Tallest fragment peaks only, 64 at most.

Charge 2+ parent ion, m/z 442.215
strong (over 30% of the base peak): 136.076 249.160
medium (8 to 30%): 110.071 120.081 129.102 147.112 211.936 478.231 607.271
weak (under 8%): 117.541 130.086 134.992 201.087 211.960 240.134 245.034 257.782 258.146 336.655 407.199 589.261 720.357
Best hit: YIEAMEK
ID confidence: confident, 99%
Other contenders: none in contention
PTMs: none
Elemental formula: C39H62N8O13S
Monoisotopic mass: 882.4157 Da
Share of listed intensity explained: 78%
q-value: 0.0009
From protein: Pyrroline-5-carboxylate reductase 2 (proI, P54552)
Stretches of unproven order: M5-E6
Marked peaks: y1-H2O at 129.10 | y1-NH3 at 130.09 | Y immonium at 136.08 | y1 at 147.11 | internal EA at 201.09 | a2 at 249.16 | y2-H2O at 258.15 | y3 at 407.20 | y4 at 478.23 | y5-H2O at 589.26 | y5 at 607.27 | y6 at 720.36

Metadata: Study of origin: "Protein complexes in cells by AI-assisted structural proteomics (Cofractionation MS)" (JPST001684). The sample analysed here came from Bacillus subtilis subsp. subtilis str. 168. Proteolysis: trypsin. The instrument used was Q Exactive.